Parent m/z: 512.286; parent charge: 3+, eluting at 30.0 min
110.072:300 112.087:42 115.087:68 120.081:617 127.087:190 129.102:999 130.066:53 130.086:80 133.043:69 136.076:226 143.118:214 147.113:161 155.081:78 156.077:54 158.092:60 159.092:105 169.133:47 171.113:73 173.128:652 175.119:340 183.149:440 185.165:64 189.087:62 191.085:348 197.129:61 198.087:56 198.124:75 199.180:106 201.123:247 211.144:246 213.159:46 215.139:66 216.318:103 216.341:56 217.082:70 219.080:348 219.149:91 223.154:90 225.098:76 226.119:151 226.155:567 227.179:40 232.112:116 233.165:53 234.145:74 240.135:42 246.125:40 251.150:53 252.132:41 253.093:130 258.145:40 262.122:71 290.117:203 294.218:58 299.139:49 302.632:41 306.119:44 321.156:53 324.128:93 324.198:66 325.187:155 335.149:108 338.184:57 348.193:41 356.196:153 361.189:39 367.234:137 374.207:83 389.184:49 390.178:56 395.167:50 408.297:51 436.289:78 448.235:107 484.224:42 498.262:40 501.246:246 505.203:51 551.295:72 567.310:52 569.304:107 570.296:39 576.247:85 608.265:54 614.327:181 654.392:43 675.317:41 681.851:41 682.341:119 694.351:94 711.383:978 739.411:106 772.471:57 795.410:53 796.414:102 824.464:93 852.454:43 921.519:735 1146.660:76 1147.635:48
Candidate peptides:
* M[+15.9949]AAVPKPLPLYYR - 99%
Modifications: oxidation on M1
Chemical formula: C73H115N17O17S
Calculated mass: 1533.8378 Da
Backbone bonds with an ion: 10 of 12
From protein: Microtubule associated protein 1A (EmuJ_000733000, A0A068Y5F7)
Location: 402-414
Organism: Echinococcus multilocularis
Neutral mass: 1533.836 Da
Order not fixed by the main ion series: M1-A2, P5-K6
Assignments: 175.119 y_1, 338.184 y_2, 501.246 y_3, 1146.660 y_9, 219.080 b_2, 290.117 b_3, 389.184 b_4, 614.327 b_6, 711.383 b_7, 356.196 b_7(2+), 824.464 b_8, 921.519 b_9, 158.092 y_1-NH3, 321.156 y_2-NH3, 484.224 y_3-NH3, 155.081 b_2-CH4SO, 226.119 b_3-CH4SO, 325.187 b_4-CH4SO, 694.351 b_7-NH3, 191.085 a_2, 262.122 a_3, 361.189 a_4, 374.207 internal-PLY, 436.289 internal-PKPL, 112.087 R-NH3 immonium, 136.076 Y immonium

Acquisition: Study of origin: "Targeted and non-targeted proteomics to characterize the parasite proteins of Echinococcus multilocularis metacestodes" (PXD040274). The sample was prepared from Echinococcus multilocularis. The sample: material: metacestode vesicle tissue; method: nanoLC C18, Q Exactive, data-dependent label-free. Digestion: trypsin. The fragments were produced by HCD.